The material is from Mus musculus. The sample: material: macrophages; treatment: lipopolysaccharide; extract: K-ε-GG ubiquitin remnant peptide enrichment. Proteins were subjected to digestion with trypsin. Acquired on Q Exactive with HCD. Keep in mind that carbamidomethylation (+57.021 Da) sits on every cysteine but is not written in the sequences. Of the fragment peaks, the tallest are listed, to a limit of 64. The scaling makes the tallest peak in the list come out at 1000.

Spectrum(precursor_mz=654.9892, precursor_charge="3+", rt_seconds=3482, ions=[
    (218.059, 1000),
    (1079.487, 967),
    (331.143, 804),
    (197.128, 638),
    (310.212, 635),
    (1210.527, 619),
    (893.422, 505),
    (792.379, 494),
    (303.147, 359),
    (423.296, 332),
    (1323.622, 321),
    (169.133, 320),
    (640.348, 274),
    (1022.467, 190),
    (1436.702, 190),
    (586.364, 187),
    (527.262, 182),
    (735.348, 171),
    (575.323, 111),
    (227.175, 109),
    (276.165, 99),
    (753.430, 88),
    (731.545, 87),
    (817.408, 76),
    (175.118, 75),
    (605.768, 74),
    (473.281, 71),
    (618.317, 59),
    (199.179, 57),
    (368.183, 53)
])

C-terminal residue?
That is arginine (R).

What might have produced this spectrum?
CGIPVIIMGETGCGK[GG]TR [near certain]

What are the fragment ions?
y1 +R at 175.118 | y2 +T at 276.165 | y4 +GK[GG] at 575.323 | y5 +C at 735.348 | y5++ at 368.183 | y6 +G at 792.379 | y7 +T at 893.422 | y8 +E at 1022.467 | y9 +G at 1079.487 | y10 +M at 1210.527 | y10++ at 605.768 | y11 +I at 1323.622 | y12 +I at 1436.702 | b2 +CG at 218.059 | b3 +I at 331.143 | b5 +PV at 527.262 | b6 +I at 640.348 | b7 +I at 753.430 | a3 at 303.147 | int. PV-CO at 169.133 | int. PV at 197.128 | int. II-CO at 199.179 | int. II at 227.175 | int. IPV at 310.212 | int. IPVI at 423.296